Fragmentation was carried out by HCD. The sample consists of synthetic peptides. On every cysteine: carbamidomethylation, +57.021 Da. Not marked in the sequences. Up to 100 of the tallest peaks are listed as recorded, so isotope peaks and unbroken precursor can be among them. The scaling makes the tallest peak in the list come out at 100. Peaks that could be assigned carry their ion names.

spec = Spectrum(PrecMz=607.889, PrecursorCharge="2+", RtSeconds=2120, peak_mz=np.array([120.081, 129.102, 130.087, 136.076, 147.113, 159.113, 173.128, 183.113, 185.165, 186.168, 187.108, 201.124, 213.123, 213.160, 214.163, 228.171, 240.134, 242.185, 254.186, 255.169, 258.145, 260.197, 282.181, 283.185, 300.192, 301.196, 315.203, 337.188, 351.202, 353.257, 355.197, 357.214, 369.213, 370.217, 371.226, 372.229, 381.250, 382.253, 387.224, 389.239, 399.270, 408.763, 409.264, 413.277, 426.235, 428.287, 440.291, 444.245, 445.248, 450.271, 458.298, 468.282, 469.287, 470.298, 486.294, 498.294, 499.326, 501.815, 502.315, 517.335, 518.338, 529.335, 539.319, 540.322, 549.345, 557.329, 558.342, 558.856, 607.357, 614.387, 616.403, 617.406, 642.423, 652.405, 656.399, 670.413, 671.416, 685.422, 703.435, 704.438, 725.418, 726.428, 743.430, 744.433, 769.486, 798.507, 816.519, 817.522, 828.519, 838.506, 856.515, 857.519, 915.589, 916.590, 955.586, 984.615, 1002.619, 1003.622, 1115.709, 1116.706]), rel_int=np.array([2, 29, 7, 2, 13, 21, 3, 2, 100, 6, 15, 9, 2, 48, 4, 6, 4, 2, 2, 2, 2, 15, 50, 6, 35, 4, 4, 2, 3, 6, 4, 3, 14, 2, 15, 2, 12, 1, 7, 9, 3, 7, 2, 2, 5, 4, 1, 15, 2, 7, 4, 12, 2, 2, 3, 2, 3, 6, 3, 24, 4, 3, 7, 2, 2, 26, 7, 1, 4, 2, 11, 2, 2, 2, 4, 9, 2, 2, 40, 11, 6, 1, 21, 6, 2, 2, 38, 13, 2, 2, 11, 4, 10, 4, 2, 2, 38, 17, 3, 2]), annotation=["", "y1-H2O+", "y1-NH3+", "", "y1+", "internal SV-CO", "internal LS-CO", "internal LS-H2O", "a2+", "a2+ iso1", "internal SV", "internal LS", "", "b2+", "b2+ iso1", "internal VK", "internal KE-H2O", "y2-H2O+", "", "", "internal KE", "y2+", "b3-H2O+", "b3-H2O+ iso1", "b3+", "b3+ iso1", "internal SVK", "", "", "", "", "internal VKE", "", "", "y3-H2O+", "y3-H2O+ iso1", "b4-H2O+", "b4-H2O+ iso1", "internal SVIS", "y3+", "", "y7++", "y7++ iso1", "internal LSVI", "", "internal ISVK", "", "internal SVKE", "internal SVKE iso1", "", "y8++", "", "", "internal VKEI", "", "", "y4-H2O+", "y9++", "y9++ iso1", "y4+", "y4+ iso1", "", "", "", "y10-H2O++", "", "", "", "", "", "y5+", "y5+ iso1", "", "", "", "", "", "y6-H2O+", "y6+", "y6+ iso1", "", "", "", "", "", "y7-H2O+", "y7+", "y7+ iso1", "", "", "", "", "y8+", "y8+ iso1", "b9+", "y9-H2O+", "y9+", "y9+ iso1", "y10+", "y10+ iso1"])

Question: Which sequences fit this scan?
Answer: VLSVISVKEIK 99%

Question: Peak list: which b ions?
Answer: b2, b3 and b9.

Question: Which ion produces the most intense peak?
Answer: At m/z 185.165 the ion is a2+, which denotes the first 2 residues (VL), charge 1+, minus CO.

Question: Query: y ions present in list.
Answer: y1, y2, y3, y4, y5, y6, y7, y8, y9 and y10.

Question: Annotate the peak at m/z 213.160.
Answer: For m/z 213.160, the assignment is b2+: the first 2 residues (VL), charge 1+.